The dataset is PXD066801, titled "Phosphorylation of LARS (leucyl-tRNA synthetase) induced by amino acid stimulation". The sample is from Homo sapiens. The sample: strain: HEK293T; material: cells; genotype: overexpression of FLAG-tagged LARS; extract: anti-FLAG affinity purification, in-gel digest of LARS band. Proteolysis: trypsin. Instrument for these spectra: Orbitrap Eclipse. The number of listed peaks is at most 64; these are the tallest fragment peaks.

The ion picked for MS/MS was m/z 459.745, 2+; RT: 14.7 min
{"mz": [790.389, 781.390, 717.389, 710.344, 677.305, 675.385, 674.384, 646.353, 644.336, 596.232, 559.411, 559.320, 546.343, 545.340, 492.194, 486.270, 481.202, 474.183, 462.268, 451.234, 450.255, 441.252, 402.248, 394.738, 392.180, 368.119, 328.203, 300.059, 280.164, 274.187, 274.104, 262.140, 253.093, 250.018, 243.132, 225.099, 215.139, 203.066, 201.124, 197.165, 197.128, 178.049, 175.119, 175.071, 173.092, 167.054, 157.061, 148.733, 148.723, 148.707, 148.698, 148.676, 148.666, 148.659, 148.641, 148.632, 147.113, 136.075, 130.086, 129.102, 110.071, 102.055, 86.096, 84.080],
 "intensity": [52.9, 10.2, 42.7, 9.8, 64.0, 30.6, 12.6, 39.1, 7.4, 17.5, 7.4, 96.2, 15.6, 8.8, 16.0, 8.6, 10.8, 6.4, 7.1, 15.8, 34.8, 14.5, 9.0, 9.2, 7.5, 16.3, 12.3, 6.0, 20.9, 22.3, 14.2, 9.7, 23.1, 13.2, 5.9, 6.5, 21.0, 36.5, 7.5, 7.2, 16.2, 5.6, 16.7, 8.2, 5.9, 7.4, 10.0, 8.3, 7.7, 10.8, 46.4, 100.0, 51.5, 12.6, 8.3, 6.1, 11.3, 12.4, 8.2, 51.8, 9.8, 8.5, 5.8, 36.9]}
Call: KLC[Carbamidomethyl]DNLR (confidence 0.90)
Chemical formula: C37H67N13O12S
Calculated monoisotopic mass: 917.4753 Da
Explained intensity: 16%
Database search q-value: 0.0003
From protein: Eukaryotic translation initiation factor 3 subunit A (EIF3A, Q14152)
Position in protein: 196-202
Taxon: Homo sapiens
Observed mass: 917.475 Da
What each peak is: K-NH3 immonium (84.080) | L/I immonium (86.096) | y1 (175.119) | y3 (402.248) | parent-NH3²⁺ (451.234) | y5 (677.305) | y6 (790.389)
Likely interfering peptide: SDASPSSIR (2+, m/z 460.23): b2 (203.066) | b3 (274.104) | y4 (462.268) | y5 (559.320) | y6 (646.353) | y7 (717.389)